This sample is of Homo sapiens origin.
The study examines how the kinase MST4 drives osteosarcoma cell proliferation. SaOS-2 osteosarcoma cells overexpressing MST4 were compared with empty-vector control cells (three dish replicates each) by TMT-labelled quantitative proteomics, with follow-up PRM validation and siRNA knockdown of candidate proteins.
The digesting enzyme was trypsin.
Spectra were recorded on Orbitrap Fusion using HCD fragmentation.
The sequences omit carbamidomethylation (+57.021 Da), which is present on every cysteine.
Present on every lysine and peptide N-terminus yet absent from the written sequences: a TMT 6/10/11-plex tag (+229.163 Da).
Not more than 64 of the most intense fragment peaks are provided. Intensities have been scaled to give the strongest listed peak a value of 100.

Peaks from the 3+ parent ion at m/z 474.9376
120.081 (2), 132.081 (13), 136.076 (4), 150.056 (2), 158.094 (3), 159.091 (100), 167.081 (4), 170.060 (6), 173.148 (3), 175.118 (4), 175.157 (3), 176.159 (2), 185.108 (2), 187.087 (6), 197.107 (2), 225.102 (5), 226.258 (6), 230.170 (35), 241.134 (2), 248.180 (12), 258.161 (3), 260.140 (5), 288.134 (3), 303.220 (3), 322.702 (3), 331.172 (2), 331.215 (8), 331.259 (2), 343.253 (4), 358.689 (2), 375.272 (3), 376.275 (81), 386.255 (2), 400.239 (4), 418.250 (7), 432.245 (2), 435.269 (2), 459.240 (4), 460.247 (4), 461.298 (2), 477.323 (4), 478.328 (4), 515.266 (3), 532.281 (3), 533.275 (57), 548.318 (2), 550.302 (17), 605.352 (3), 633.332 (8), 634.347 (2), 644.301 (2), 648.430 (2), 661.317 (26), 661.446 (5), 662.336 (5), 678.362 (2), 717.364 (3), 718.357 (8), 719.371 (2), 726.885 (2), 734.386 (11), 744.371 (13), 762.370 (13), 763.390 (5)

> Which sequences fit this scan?
TSDQTWVK
How sure: 90%
Other contenders: -

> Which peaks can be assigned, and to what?
ion	m/z
imm(W)	159.091
whole tag	230.170
int(TW-CO)	260.140
int(TW)	288.134
a1	303.220
y3-NH3²⁺	322.702
b1	331.215
y1	376.275
b2-H2O	400.239
b2	418.250
b3-H2O	515.266
b3	533.275
b4-NH3	644.301
a5	734.386
b5-H2O	744.371
b5	762.370

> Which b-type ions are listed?
b1, b2, b3 and b5.

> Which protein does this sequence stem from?
Cytoplasmic dynein 1 heavy chain 1 (DYNC1H1, Q14204), residues 2695 to 2702.

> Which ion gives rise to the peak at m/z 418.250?
Identity of m/z 418.250: b2 - the first 2 residues (TS), charge 1+.

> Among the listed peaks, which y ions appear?
y1.